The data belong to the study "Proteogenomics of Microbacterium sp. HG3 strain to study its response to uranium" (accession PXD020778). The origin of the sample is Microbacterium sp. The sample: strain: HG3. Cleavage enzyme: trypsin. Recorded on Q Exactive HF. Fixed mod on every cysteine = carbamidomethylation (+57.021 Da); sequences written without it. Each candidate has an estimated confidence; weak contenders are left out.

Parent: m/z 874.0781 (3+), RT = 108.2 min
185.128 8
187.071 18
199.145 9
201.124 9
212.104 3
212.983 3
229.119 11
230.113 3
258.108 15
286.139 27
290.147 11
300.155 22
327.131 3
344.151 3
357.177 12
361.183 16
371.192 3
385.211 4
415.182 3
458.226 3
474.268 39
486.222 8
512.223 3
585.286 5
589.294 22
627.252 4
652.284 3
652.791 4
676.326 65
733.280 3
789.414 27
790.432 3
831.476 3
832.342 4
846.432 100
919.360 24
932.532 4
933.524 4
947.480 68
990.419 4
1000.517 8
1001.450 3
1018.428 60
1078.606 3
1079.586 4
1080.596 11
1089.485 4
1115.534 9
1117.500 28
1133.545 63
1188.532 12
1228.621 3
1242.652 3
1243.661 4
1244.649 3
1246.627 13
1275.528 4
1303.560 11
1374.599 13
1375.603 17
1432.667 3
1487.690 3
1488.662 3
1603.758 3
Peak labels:
m/z 290.15: y2
m/z 361.18: y3
m/z 474.27: y4
m/z 589.29: y5
m/z 676.33: y6
m/z 789.41: y7
m/z 846.43: y8
m/z 947.48: y9
m/z 1133.55: y11
m/z 1246.63: y12
m/z 512.22: b4
m/z 627.25: b5
m/z 919.36: b7
m/z 1018.43: b8
m/z 1117.50: b9
m/z 1188.53: b10
m/z 1303.56: b11
m/z 652.28: b11 2+
m/z 1374.60: b12
m/z 1487.69: b13
m/z 1115.53: y11-H2O
m/z 1228.62: y12-H2O
m/z 185.13: int. AL
m/z 187.07: int. AD
m/z 199.15: int. VV
m/z 201.12: int. IS
m/z 212.10: int. ATG-H2O
m/z 229.12: int. EV
m/z 230.11: int. ATG
m/z 258.11: int. ADA
m/z 286.14: int. VAD
m/z 300.16: int. DAL
m/z 357.18: int. VADA
m/z 371.19: int. ADAL
m/z 385.21: int. VVAD
m/z 415.18: int. DALD
m/z 652.79: b11 2+ iso1
m/z 1375.60: b12 iso1
Suggested sequence: WSTHDYEVVADALDATGISDLADR [99%]
Modified residues: none
Molecular formula: C113H170N30O42
Calculated mass: 2619.2089 Da
Error: +1.4 ppm
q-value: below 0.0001